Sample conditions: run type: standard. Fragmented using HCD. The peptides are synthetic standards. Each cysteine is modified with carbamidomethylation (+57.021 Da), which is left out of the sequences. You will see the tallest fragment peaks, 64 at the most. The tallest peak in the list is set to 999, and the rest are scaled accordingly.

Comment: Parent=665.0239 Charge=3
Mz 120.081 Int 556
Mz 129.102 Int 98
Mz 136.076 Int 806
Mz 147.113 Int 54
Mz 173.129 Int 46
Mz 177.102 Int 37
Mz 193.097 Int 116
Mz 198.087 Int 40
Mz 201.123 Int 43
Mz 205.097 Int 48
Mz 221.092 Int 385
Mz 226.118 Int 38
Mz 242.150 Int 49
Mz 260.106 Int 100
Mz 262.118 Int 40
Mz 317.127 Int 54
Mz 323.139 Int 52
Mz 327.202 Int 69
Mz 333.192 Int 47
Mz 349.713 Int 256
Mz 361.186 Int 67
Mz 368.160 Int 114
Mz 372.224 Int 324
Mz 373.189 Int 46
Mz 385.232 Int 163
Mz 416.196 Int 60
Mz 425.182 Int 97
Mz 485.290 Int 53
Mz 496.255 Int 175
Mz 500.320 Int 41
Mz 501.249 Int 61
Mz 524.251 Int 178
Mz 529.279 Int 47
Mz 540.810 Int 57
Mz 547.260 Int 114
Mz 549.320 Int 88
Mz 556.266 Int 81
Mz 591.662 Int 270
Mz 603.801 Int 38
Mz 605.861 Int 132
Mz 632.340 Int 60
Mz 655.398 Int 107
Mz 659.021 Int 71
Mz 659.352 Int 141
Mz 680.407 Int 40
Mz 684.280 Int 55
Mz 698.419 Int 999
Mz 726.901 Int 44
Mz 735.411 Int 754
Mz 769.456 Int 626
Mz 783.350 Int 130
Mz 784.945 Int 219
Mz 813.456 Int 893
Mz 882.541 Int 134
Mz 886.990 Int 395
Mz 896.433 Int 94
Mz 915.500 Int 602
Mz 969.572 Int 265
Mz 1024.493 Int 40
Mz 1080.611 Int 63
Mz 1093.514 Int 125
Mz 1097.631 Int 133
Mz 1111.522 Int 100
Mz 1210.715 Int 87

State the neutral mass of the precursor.
Result 1992.050 Da; calc: (m/z − 1.00728) × 3.

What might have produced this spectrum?
  YGFGVCVIQSIAPTKPQK (near certain, 99%)

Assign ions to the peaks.
120.081 is imm F; 129.102 is y1-H2O; 136.076 is imm Y; 147.113 is y1; 173.129 is int SI-CO; 177.102 is int GF-CO; 193.097 is a2; 201.123 is int SI; 205.097 is int GF; 221.092 is b2; 226.118 is int PQ; 242.150 is y4-NH3++; 260.106 is int VC; 262.118 is int GFG; 317.127 is int GVC; 327.202 is int PTK; 349.713 is y6++; 361.186 is int GFGV; 368.160 is b3; 372.224 is y3; 373.189 is int CVI; 385.232 is y7++; 416.196 is int GVCV; 425.182 is b4; 485.290 is y9++; 496.255 is a5; 500.320 is y4; 501.249 is int CVIQ; 524.251 is b5; 540.810 is y10-NH3++; 549.320 is y10++; 591.662 is y16+++; 605.861 is y11++; 655.398 is y12++; 659.021 is precursor-H2O+++; 659.352 is precursor-NH3+++; 680.407 is y6-H2O; 684.280 is b6; 698.419 is y6; 726.901 is y13-NH3++; 735.411 is y13++; 769.456 is y7; 783.350 is b7; 784.945 is y14++; 813.456 is y15++; 882.541 is y8; 886.990 is y16++; 896.433 is b8; 915.500 is y17++; 969.572 is y9; 1024.493 is b9; 1080.611 is y10-NH3; 1093.514 is b10-H2O; 1097.631 is y10; 1111.522 is b10; 1210.715 is y11